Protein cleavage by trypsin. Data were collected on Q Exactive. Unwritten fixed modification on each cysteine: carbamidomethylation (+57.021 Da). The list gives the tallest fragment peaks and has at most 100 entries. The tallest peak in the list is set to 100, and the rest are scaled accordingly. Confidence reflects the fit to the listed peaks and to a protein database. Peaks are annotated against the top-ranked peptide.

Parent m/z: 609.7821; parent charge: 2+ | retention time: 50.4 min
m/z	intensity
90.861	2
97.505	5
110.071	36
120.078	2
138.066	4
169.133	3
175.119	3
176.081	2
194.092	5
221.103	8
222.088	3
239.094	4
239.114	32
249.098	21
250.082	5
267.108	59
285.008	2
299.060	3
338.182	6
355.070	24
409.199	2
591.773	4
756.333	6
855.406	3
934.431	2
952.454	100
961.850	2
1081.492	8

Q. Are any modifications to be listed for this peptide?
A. No.

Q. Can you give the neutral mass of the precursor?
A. From (m/z − 1.00728) × 2 we get 1217.550 Da.

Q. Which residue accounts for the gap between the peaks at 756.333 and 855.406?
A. The gap is 99.073, which matches valine (V), residue mass 99.068.

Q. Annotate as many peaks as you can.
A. 175.119 (y1) | 338.182 (y2) | 756.333 (y6) | 855.406 (y7) | 952.454 (y8) | 1081.492 (y9) | 267.108 (b2) | 249.098 (b2-18) | 239.114 (a2) | 110.071 (imm H)

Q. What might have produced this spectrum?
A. HEPVTMGEYR
Conf.: 99%

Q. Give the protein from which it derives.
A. Large ribosomal subunit protein mL43 (C4B63_129g46, A0A2V2V6W7, Trypanosoma cruzi), residues 210 to 219; it is shared, with other genes numbering 2.

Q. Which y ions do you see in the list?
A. y1, y2, y6, y7, y8 and y9.

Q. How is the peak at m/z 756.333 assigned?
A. Assignment for m/z 756.333: y6, i.e. the last 6 residues (TMGEYR), charge 1+.

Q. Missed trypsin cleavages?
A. None present.